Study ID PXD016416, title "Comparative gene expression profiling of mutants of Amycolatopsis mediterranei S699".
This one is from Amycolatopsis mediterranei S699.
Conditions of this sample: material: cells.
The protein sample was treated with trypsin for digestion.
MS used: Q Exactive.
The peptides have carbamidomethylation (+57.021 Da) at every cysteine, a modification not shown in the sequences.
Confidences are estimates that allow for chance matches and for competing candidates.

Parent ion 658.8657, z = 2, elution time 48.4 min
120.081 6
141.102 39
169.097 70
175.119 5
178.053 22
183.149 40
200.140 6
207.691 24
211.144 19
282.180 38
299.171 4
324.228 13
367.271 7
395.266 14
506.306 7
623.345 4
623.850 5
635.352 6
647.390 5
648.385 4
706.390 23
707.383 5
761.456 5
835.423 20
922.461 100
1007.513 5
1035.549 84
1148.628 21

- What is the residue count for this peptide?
  The peptide has 12 residues.

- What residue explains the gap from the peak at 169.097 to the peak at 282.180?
  Observed 113.083, residue mass 113.084, matched to leucine or isoleucine (L/I).

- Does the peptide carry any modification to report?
  No, there is none to report.

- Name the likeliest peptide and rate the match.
  APILSEAEFLAR
Posterior probability: 99%

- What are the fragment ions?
  922.461 = y8, 1035.549 = y9, 169.097 = b2, 183.149 = internal PI-CO, 141.102 = a2, 282.180 = b3, 706.390 = y6, 1148.628 = y10, 835.423 = y7, 211.144 = internal PI, 395.266 = b4, 324.228 = internal PIL, 367.271 = a4, 506.306 = y4, 120.081 = imm F, 635.352 = y5, 175.119 = y1, 623.850 = y11^2+ iso1, 623.345 = y11^2+

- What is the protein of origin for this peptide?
  Ribonuclease E (RAM_34405, A0A9R0UBS5), residues 341 to 352.

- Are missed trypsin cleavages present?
  No missed sites.